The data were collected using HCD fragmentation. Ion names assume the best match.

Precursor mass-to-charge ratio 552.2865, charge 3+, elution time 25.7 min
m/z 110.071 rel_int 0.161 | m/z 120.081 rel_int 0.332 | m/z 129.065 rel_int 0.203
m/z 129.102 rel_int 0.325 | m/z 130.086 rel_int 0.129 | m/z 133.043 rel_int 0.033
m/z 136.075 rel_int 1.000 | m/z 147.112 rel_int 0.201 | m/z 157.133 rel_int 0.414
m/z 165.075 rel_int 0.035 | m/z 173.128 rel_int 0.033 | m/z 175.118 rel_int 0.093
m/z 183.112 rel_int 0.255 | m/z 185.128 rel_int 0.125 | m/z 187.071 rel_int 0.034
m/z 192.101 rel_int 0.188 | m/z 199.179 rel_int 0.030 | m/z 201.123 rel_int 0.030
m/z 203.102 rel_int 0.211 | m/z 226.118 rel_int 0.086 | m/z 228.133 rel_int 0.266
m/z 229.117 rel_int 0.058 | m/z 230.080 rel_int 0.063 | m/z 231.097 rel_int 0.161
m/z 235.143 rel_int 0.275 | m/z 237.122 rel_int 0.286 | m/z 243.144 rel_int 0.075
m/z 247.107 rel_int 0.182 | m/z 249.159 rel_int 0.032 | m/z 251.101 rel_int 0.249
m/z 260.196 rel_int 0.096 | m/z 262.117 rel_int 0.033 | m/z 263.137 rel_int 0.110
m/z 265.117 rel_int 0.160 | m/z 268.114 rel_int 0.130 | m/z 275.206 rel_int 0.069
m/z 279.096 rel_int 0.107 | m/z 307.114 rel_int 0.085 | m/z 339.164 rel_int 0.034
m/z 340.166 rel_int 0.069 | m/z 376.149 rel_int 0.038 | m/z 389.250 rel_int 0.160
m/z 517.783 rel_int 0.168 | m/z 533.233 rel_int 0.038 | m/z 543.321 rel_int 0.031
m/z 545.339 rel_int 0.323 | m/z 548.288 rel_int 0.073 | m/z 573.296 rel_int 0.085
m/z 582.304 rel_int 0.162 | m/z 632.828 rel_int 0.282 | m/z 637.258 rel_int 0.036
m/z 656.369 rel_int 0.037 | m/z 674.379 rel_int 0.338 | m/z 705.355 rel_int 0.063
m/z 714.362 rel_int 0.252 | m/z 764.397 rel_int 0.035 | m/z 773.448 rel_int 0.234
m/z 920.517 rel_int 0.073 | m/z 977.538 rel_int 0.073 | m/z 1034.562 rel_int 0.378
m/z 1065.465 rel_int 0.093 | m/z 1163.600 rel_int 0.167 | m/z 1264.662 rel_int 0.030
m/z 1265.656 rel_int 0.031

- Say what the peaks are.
  147.112 = y_1 | 275.206 = y_2 | 389.250 = y_3 | 545.339 = y_5 | 674.379 = y_6 | 773.448 = y_7 | 920.517 = y_8 | 977.538 = y_9 | 1034.562 = y_10 | 517.783 = y_10++ | 1163.600 = y_11 | 582.304 = y_11++ | 632.828 = y_12++ | 714.362 = y_13++ | 129.065 = b_2 | 228.133 = b_3 | 129.102 = y_1-H2O | 130.086 = y_1-NH3 | 656.369 = y_6-H2O | 573.296 = y_11-H2O++ | 705.355 = y_13-H2O++ | 187.071 = int(EG) | 201.123 = int(VE-CO) | 203.102 = int(TE-CO) | 229.117 = int(VE) | 231.097 = int(TE) | 235.143 = int(VY-CO) | 237.122 = int(YT-CO) | 243.144 = int(NK) | 247.107 = int(YT-H2O) | 262.117 = int(GGF) | 263.137 = int(VY) | 265.117 = int(YT) | 120.081 = Imm-F | 136.075 = Imm-Y

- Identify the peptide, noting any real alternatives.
  GAVYTEGGFVEGVNKK
Posterior probability: 99%

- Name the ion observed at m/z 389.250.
  The signal at m/z 389.250 is annotated y_3: the last 3 residues (NKK), charge 1+.

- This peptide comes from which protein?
  Bile salt-activated lipase (CEL, P19835), residues 24 to 39.